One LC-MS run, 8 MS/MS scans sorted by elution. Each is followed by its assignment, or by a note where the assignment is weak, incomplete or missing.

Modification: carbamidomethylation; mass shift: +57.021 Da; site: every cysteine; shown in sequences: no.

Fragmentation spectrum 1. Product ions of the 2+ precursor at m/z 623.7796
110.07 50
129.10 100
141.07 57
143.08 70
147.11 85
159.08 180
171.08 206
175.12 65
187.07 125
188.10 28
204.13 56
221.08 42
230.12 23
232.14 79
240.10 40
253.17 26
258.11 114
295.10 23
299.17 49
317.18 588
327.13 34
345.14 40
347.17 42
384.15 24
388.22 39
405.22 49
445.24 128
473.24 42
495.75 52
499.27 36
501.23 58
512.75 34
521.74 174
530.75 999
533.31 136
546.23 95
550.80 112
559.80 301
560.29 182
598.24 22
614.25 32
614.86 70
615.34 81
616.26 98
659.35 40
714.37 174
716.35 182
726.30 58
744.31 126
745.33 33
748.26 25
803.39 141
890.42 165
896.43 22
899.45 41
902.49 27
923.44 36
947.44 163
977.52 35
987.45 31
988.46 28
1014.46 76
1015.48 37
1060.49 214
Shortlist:
- GEP(ox)GSSGVDGAP(ox)GK 90%
Molecular formula: C49H79N15O23
Marked peaks:
110.07 50 unknown
129.10 100 y1-H2O
141.07 57 unknown
143.08 70 int. P(ox)G-CO
147.11 85 y1
159.08 180 a2
171.08 206 int. P(ox)G
175.12 65 unknown
187.07 125 b2
188.10 28 unknown
204.13 56 y2
221.08 42 unknown
230.12 23 unknown
232.14 79 unknown
240.10 40 unknown
253.17 26 unknown
258.11 114 int. P(ox)GS
295.10 23 unknown
299.17 49 y3-H2O
317.18 588 y3
327.13 34 unknown
345.14 40 int. P(ox)GSS
347.17 42 unknown
384.15 24 unknown
388.22 39 y4
405.22 49 unknown
445.24 128 y5
473.24 42 unknown
495.75 52 unknown
499.27 36 unknown
501.23 58 int. P(ox)GSSGV
512.75 34 unknown
521.74 174 y12-H2O++
530.75 999 y12++
533.31 136 unknown
546.23 95 unknown
550.80 112 unknown
559.80 301 unknown
560.29 182 unknown
598.24 22 unknown
614.25 32 unknown
614.86 70 unknown
615.34 81 unknown
616.26 98 unknown
659.35 40 unknown
714.37 174 unknown
716.35 182 unknown
726.30 58 unknown
744.31 126 unknown
745.33 33 unknown
748.26 25 unknown
803.39 141 y9
890.42 165 y10
896.43 22 unknown
899.45 41 unknown
902.49 27 unknown
923.44 36 unknown
947.44 163 y11
977.52 35 unknown
987.45 31 unknown
988.46 28 unknown
1014.46 76 unknown
1015.48 37 unknown
1060.49 214 y12

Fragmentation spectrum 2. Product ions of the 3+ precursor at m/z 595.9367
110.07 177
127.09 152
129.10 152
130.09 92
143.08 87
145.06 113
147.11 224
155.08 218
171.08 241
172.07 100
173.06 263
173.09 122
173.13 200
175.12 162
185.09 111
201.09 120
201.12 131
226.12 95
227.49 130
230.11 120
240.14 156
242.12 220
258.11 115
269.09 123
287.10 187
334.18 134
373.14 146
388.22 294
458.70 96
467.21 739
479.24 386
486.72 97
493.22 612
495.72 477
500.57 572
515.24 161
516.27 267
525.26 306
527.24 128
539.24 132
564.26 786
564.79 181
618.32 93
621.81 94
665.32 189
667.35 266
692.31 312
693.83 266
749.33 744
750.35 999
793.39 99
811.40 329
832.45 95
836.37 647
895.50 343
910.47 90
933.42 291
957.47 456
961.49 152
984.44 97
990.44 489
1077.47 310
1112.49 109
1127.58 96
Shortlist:
- DGNP(ox)GSDGLP(ox)GRDGAP(ox)GAK 75%
Marked peaks:
110.07 177 unknown
127.09 152 unknown
129.10 152 y1-H2O
130.09 92 y1-NH3
143.08 87 unknown
145.06 113 a2
147.11 224 y1
155.08 218 unknown
171.08 241 unknown
172.07 100 unknown
173.06 263 b2
173.09 122 unknown
173.13 200 unknown
175.12 162 unknown
185.09 111 unknown
201.09 120 unknown
201.12 131 y2-NH3
226.12 95 unknown
227.49 130 unknown
230.11 120 unknown
240.14 156 unknown
242.12 220 int. GAP(ox)
258.11 115 int. P(ox)GS
269.09 123 b3-H2O
287.10 187 b3
334.18 134 unknown
373.14 146 int. P(ox)GSD
388.22 294 y4
458.70 96 unknown
467.21 739 unknown
479.24 386 y10++
486.72 97 unknown
493.22 612 unknown
495.72 477 unknown
500.57 572 y16+++
515.24 161 unknown
516.27 267 y6
525.26 306 unknown
527.24 128 unknown
539.24 132 unknown
564.26 786 unknown
564.79 181 unknown
618.32 93 unknown
621.81 94 y13++
665.32 189 y14++
667.35 266 unknown
692.31 312 unknown
693.83 266 y15++
749.33 744 unknown
750.35 999 y16++
793.39 99 unknown
811.40 329 unknown
832.45 95 unknown
836.37 647 unknown
895.50 343 unknown
910.47 90 unknown
933.42 291 unknown
957.47 456 y10
961.49 152 unknown
984.44 97 unknown
990.44 489 unknown
1077.47 310 unknown
1112.49 109 unknown
1127.58 96 y12

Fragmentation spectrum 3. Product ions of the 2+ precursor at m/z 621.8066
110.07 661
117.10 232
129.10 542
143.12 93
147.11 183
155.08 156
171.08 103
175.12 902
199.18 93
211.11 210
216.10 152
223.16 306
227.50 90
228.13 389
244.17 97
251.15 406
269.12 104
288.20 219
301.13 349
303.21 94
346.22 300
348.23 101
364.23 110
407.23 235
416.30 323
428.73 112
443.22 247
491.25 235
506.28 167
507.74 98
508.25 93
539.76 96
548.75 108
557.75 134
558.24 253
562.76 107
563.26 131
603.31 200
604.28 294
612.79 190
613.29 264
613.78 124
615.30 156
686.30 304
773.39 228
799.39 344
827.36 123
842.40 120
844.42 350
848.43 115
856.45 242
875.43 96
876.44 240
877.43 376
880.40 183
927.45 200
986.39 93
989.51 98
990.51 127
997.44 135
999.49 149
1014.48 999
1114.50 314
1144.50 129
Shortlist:
- VQSQLQDMHR isolated at M+1 99%
Molecular formula: C50H84N18O17S
Marked peaks:
110.07 661 imm. H
117.10 232 unknown
129.10 542 unknown
143.12 93 unknown
147.11 183 unknown
155.08 156 unknown
171.08 103 unknown
175.12 902 y1
199.18 93 unknown
211.11 210 b2-NH3
216.10 152 unknown
223.16 306 unknown
227.50 90 unknown
228.13 389 b2
244.17 97 unknown
251.15 406 unknown
269.12 104 unknown
288.20 219 unknown
301.13 349 unknown
303.21 94 unknown
346.22 300 unknown
348.23 101 unknown
364.23 110 unknown
407.23 235 unknown
416.30 323 unknown
428.73 112 unknown
443.22 247 b4
491.25 235 unknown
506.28 167 unknown
507.74 98 y8++
508.25 93 unknown
539.76 96 unknown
548.75 108 unknown
557.75 134 unknown
558.24 253 y4
562.76 107 y9-H2O++
563.26 131 y9-NH3++
603.31 200 unknown
604.28 294 unknown
612.79 190 p-NH3++
613.29 264 p-NH3++ isotope
613.78 124 unknown
615.30 156 unknown
686.30 304 y5
773.39 228 unknown
799.39 344 b7
827.36 123 unknown
842.40 120 unknown
844.42 350 unknown
848.43 115 unknown
856.45 242 unknown
875.43 96 unknown
876.44 240 unknown
877.43 376 unknown
880.40 183 unknown
927.45 200 y7
986.39 93 unknown
989.51 98 unknown
990.51 127 unknown
997.44 135 y8-NH3
999.49 149 unknown
1014.48 999 y8
1114.50 314 unknown
1144.50 129 unknown

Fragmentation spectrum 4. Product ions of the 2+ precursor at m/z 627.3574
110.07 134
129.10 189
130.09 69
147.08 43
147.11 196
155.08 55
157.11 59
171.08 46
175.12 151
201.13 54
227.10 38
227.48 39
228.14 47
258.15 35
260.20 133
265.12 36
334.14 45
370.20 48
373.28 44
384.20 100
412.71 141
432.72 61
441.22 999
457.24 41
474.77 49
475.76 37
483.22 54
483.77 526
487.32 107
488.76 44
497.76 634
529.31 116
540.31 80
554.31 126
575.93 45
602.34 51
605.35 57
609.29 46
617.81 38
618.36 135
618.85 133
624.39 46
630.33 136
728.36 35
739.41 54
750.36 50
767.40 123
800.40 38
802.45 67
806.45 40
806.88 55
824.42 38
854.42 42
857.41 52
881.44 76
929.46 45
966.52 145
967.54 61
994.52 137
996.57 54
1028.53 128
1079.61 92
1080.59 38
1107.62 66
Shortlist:
- RTPFGAHGGLLK 75%
Marked peaks:
110.07 134 imm. H
129.10 189 y1-H2O
130.09 69 y1-NH3
147.08 43 unknown
147.11 196 y1
155.08 55 unknown
157.11 59 unknown
171.08 46 unknown
175.12 151 unknown
201.13 54 unknown
227.10 38 unknown
227.48 39 unknown
228.14 47 unknown
258.15 35 b2
260.20 133 y2
265.12 36 unknown
334.14 45 unknown
370.20 48 unknown
373.28 44 y3
384.20 100 b7++
412.71 141 b8++
432.72 61 unknown
441.22 999 b9++
457.24 41 unknown
474.77 49 unknown
475.76 37 unknown
483.22 54 unknown
483.77 526 unknown
487.32 107 y5
488.76 44 b10-H2O++
497.76 634 b10++
529.31 116 unknown
540.31 80 y11-H2O++
554.31 126 b11++
575.93 45 unknown
602.34 51 a6
605.35 57 unknown
609.29 46 unknown
617.81 38 unknown
618.36 135 p-H2O++
618.85 133 p-NH3++
624.39 46 y6
630.33 136 b6
728.36 35 unknown
739.41 54 unknown
750.36 50 unknown
767.40 123 b7
800.40 38 unknown
802.45 67 unknown
806.45 40 unknown
806.88 55 unknown
824.42 38 b8
854.42 42 unknown
857.41 52 unknown
881.44 76 b9
929.46 45 unknown
966.52 145 unknown
967.54 61 unknown
994.52 137 b10
996.57 54 y10
1028.53 128 unknown
1079.61 92 y11-H2O
1080.59 38 y11-NH3
1107.62 66 unknown

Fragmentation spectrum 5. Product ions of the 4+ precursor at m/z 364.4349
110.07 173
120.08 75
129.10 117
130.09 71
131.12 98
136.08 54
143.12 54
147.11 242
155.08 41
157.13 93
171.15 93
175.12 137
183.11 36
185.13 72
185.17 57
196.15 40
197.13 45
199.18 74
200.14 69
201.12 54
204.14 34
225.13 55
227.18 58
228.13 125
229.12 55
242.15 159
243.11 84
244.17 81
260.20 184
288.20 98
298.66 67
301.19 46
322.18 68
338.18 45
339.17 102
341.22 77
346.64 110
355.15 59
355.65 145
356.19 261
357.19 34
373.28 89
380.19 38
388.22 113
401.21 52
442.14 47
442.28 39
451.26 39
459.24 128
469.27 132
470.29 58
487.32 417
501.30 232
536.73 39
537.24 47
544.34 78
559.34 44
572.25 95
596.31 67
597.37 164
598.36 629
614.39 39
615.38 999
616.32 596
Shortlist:
- VVIADS(-h2o)EYHHFR 15%
- VVIAD(-h2o)SEYHHFR 15%
- VVIADSE(-h2o)YHHFR 10%
Localization is not certain.
Marked peaks for the first candidate:
110.07 173 imm. H
120.08 75 imm. F
129.10 117 unknown
130.09 71 unknown
131.12 98 unknown
136.08 54 imm. Y
143.12 54 unknown
147.11 242 unknown
155.08 41 unknown
157.13 93 unknown
171.15 93 a2
175.12 137 y1
183.11 36 unknown
185.13 72 unknown
185.17 57 unknown
196.15 40 unknown
197.13 45 unknown
199.18 74 unknown
200.14 69 unknown
201.12 54 unknown
204.14 34 unknown
225.13 55 unknown
227.18 58 unknown
228.13 125 unknown
229.12 55 unknown
242.15 159 unknown
243.11 84 unknown
244.17 81 unknown
260.20 184 unknown
288.20 98 unknown
298.66 67 y4++
301.19 46 unknown
322.18 68 y2
338.18 45 unknown
339.17 102 unknown
341.22 77 unknown
346.64 110 unknown
355.15 59 unknown
355.65 145 unknown
356.19 261 unknown
357.19 34 unknown
373.28 89 unknown
380.19 38 y5++
388.22 113 unknown
401.21 52 unknown
442.14 47 unknown
442.28 39 unknown
451.26 39 unknown
459.24 128 y3
469.27 132 unknown
470.29 58 unknown
487.32 417 unknown
501.30 232 unknown
536.73 39 y8++
537.24 47 y8++ isotope
544.34 78 unknown
559.34 44 unknown
572.25 95 y9++
596.31 67 y4
597.37 164 unknown
598.36 629 unknown
614.39 39 unknown
615.38 999 unknown
616.32 596 unknown

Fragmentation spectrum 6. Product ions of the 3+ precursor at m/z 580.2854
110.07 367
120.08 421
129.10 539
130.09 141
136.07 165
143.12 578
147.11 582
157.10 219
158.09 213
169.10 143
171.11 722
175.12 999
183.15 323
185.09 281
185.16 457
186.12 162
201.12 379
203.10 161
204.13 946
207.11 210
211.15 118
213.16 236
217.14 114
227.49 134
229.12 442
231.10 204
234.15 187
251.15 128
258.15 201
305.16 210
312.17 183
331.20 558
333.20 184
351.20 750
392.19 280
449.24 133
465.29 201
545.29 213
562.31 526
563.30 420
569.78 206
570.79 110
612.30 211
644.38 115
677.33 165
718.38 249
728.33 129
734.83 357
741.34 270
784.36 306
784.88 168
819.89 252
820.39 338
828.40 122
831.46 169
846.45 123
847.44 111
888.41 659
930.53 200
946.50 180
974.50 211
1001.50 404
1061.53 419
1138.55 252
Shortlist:
- VAVDSQHLFEYHHR isolated at M+1 99%
Molecular formula: C78H112N24O22
Marked peaks:
110.07 367 imm. H
120.08 421 imm. F
129.10 539 unknown
130.09 141 unknown
136.07 165 imm. Y
143.12 578 a2
147.11 582 unknown
157.10 219 unknown
158.09 213 y1-NH3
169.10 143 unknown
171.11 722 b2
175.12 999 y1
183.15 323 unknown
185.09 281 unknown
185.16 457 unknown
186.12 162 unknown
201.12 379 unknown
203.10 161 unknown
204.13 946 unknown
207.11 210 unknown
211.15 118 unknown
213.16 236 unknown
217.14 114 unknown
227.49 134 unknown
229.12 442 unknown
231.10 204 unknown
234.15 187 unknown
251.15 128 unknown
258.15 201 unknown
305.16 210 unknown
312.17 183 y2
331.20 558 unknown
333.20 184 unknown
351.20 750 unknown
392.19 280 unknown
449.24 133 y3
465.29 201 unknown
545.29 213 unknown
562.31 526 unknown
563.30 420 unknown
569.78 206 y8++
570.79 110 unknown
612.30 211 y4
644.38 115 unknown
677.33 165 y10++
718.38 249 unknown
728.33 129 unknown
734.83 357 y11++
741.34 270 y5
784.36 306 y12++
784.88 168 unknown
819.89 252 y13++
820.39 338 y13++ isotope
828.40 122 unknown
831.46 169 unknown
846.45 123 unknown
847.44 111 unknown
888.41 659 y6
930.53 200 unknown
946.50 180 unknown
974.50 211 unknown
1001.50 404 y7
1061.53 419 unknown
1138.55 252 y8

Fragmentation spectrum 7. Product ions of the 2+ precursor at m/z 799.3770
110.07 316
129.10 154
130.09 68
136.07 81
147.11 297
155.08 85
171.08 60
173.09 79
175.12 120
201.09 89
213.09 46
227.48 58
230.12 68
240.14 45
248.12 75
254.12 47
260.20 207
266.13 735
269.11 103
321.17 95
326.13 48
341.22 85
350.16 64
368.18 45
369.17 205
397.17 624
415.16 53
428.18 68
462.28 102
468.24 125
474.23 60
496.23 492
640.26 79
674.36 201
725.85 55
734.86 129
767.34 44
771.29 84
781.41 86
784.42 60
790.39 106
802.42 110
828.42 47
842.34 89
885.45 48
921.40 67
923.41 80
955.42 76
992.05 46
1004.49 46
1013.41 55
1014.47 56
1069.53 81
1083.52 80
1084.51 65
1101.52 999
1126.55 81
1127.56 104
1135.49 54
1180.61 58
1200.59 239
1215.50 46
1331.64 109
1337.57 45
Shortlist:
- AGHMVPSDQPDMALK isolated at M+1 99%
Molecular formula: C67H109N19O22S2
Marked peaks:
110.07 316 imm. H
129.10 154 y1-H2O
130.09 68 y1-NH3
136.07 81 unknown
147.11 297 y1
155.08 85 unknown
171.08 60 unknown
173.09 79 unknown
175.12 120 unknown
201.09 89 unknown
213.09 46 int. PD
227.48 58 unknown
230.12 68 unknown
240.14 45 unknown
248.12 75 b3-H2O
254.12 47 unknown
260.20 207 y2
266.13 735 b3
269.11 103 int. HM
321.17 95 unknown
326.13 48 int. GHM
341.22 85 unknown
350.16 64 unknown
368.18 45 int. HMV
369.17 205 a4
397.17 624 b4
415.16 53 unknown
428.18 68 int. PSDQ
462.28 102 y4
468.24 125 a5
474.23 60 unknown
496.23 492 b5
640.26 79 int. PSDQPD
674.36 201 y6
725.85 55 y13-H2O++
734.86 129 y13++
767.34 44 unknown
771.29 84 unknown
781.41 86 unknown
784.42 60 unknown
790.39 106 unknown
802.42 110 y7
828.42 47 unknown
842.34 89 unknown
885.45 48 unknown
921.40 67 unknown
923.41 80 b9
955.42 76 unknown
992.05 46 unknown
1004.49 46 y9
1013.41 55 unknown
1014.47 56 unknown
1069.53 81 unknown
1083.52 80 y10-H2O
1084.51 65 y10-NH3
1101.52 999 y10
1126.55 81 unknown
1127.56 104 unknown
1135.49 54 b11
1180.61 58 unknown
1200.59 239 y11
1215.50 46 unknown
1331.64 109 y12
1337.57 45 b13

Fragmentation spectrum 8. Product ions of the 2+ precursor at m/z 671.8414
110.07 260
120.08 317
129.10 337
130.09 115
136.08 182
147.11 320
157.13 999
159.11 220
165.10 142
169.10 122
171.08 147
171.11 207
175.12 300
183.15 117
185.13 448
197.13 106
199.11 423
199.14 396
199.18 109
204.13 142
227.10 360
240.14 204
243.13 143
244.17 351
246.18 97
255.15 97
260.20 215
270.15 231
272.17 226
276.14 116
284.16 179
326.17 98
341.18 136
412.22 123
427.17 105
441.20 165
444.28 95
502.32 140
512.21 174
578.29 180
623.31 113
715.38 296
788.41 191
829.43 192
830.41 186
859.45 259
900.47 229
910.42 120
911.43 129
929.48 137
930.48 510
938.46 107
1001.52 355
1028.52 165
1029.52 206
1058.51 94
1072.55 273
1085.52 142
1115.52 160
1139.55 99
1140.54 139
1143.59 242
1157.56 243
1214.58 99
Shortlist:
- ALEEAN(-nh3)TELELK 55%
Marked peaks:
110.07 260 unknown
120.08 317 unknown
129.10 337 y1-H2O
130.09 115 y1-NH3
136.08 182 unknown
147.11 320 y1
157.13 999 a2
159.11 220 unknown
165.10 142 unknown
169.10 122 unknown
171.08 147 unknown
171.11 207 unknown
175.12 300 unknown
183.15 117 unknown
185.13 448 b2
197.13 106 unknown
199.11 423 unknown
199.14 396 unknown
199.18 109 unknown
204.13 142 unknown
227.10 360 unknown
240.14 204 unknown
243.13 143 unknown
244.17 351 unknown
246.18 97 unknown
255.15 97 unknown
260.20 215 y2
270.15 231 unknown
272.17 226 unknown
276.14 116 unknown
284.16 179 unknown
326.17 98 unknown
341.18 136 unknown
412.22 123 unknown
427.17 105 unknown
441.20 165 int. N(-nh3)TEL
444.28 95 unknown
502.32 140 y4
512.21 174 unknown
578.29 180 unknown
623.31 113 unknown
715.38 296 y6-NH3
788.41 191 unknown
829.43 192 y7
830.41 186 unknown
859.45 259 unknown
900.47 229 y8
910.42 120 unknown
911.43 129 unknown
929.48 137 unknown
930.48 510 unknown
938.46 107 unknown
1001.52 355 unknown
1028.52 165 unknown
1029.52 206 y9
1058.51 94 unknown
1072.55 273 unknown
1085.52 142 unknown
1115.52 160 unknown
1139.55 99 unknown
1140.54 139 y10-H2O
1143.59 242 unknown
1157.56 243 unknown
1214.58 99 unknown

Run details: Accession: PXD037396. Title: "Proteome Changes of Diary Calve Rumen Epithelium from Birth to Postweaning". The biological source of the sample is Bos taurus. Sample conditions: strain: Holstein; material: rumen epithelium. The proteins were cleaved with trypsin. The peptide ions were fragmented by HCD; the mass spectrometer was Q Exactive HF.